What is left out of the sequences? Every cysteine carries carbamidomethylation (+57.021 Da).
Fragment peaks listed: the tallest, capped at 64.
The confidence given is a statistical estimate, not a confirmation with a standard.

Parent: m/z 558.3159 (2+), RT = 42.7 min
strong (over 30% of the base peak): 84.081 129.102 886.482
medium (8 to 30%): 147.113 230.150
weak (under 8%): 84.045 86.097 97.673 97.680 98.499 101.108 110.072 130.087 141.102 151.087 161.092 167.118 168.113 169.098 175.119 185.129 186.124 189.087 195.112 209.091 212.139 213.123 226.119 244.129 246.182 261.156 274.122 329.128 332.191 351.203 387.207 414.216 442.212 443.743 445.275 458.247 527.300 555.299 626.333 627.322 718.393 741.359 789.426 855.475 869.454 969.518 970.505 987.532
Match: KTPACLLANK
Confidence: firm
Close rivals: nothing close
Modifications: only the fixed ones
Precursor error: +0.3 ppm
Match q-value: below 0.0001
Source protein: GTP-binding protein-like protein (LtaPh_2602600, A0A640KJ98)
Position in protein: 242-251
Precursor neutral mass: 1114.617 Da
Matched peaks: 84.081 immonium K-NH3, 86.097 immonium L/I, 101.108 a1+, 129.102 y1-H2O+, 130.087 y1-NH3+, 147.113 y1+, 212.139 b2-H2O+, 213.123 b2-NH3+, 230.150 b2+, 244.129 y2-NH3+, 261.156 y2+, 329.128 internal PAC, 332.191 y3+, 387.207 internal CLL, 442.212 internal PACL, 443.743 y8++, 445.275 y4+, 555.299 internal PACLL, 626.333 internal PACLLA, 718.393 y6+, 789.426 y7+, 855.475 b8+, 869.454 y8-NH3+, 886.482 y8+, 969.518 b9+, 970.505 y9-NH3+, 987.532 y9+

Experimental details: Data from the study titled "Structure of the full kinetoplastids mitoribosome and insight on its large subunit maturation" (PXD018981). The study covers Leishmania tarentolae and Trypanosoma cruzi cruzi. The enzyme used for digestion was trypsin. Mass spectrometer Q Exactive, fragmentation HCD.